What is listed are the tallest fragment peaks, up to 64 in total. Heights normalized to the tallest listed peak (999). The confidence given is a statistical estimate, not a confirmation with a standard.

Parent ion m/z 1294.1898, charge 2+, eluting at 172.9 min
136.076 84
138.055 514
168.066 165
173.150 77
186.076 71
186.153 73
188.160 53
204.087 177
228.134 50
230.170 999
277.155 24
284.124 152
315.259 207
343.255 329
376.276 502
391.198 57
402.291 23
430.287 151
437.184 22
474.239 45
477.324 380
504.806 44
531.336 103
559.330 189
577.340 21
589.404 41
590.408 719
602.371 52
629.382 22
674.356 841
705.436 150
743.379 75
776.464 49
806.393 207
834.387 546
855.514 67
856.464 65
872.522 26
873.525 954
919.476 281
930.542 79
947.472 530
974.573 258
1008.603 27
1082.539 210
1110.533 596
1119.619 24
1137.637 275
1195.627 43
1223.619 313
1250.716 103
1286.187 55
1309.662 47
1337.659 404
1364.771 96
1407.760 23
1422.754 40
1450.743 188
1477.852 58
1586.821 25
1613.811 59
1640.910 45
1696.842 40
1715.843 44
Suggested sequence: [TMT6plex]-LSEDC[Carbamidomethyl]LYLNIYTPADLTK[TMT6plex] (high, 99%)
Modified residues: a TMT 6/10/11-plex tag on the N-terminus, carbamidomethylation on C5 and a TMT 6/10/11-plex tag on K18 | Molecular formula: C111[13C]8H189N23[15N]2O36S | Calculated monoisotopic mass: 2586.3657 Da | Share of listed intensity explained: 85% | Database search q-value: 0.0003 | Precursor neutral mass: 2586.365 Da | Order not fixed by the main ion series: P13-A14
Identified fragments:
  230.17 tag ion
  873.53 y6
  674.36 b4
  590.41 y3
  1110.53 b7
  834.39 b5
  947.47 b6
  376.28 y1
  1337.66 b9
  477.32 y2
  343.26 b1
  1223.62 b8
  919.48 a6
  1137.64 y8
  974.57 y7
  1082.54 a7
  806.39 a5
  315.26 a1
  559.33 b3
  1450.74 b10
  284.12 int PAD
  430.29 b2
  705.44 y4
  1250.72 y9
  531.34 a3
  1364.77 y10
  136.08 Y immonium
  855.51 y6-H2O
  1613.81 b11
  1477.85 y11
  391.20 int YLN
  228.13 int LN
  1309.66 a9
  1640.91 y12
  1195.63 a8
  1422.75 a10
  1696.84 b12-H2O
  277.16 int LY
  1119.62 y8-H2O
  402.29 a2
  437.18 int C[Carbamidomethyl]LY

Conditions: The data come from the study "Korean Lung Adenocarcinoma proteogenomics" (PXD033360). Origin (species): Homo sapiens. Recorded for this sample: material: lung tissue; clinical group: never-smoker lung adenocarcinoma without EGFR or ALK alteration; extract: tryptic peptides, high-pH reversed-phase fraction, global proteome; fraction: 22. Digestion: trypsin. The instrument in this experiment was Q Exactive; ions were fragmented by HCD.